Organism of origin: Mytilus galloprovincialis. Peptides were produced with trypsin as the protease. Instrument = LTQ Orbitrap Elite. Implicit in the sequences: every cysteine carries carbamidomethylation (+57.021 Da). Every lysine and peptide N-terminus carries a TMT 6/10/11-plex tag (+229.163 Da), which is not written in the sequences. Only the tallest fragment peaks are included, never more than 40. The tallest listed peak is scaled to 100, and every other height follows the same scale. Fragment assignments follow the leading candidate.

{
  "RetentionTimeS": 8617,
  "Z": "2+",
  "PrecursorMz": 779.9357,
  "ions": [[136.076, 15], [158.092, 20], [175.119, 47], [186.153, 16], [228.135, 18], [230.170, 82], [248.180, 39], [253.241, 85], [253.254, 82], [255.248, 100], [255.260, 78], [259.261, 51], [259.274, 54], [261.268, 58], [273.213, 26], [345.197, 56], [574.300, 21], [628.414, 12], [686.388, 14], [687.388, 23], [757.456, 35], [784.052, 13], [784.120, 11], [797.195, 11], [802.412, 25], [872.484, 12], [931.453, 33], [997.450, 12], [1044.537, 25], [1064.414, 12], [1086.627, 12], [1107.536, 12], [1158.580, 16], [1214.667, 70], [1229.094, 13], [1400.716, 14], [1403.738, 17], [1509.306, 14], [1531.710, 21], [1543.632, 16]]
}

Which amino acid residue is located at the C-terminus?
It is arginine (R).

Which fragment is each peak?
y1 at 175.119 | y5 at 628.414 | y6 at 757.456 | y7 at 872.484 | y9 at 1086.627 | y11 at 1214.667 | b1 at 345.197 | b4 at 574.300 | b5 at 687.388 | b6 at 802.412 | b7 at 931.453 | b8 at 1044.537 | b9 at 1158.580 | y1-NH3 at 158.092 | whole tag at 230.170

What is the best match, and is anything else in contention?
N(+0.98)GATIDELNILR [0.99]

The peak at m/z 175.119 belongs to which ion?
The peak at m/z 175.119 comes from y1, that is, the last residue (R), charge 1+.

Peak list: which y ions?
y1, y5, y6, y7, y9 and y11.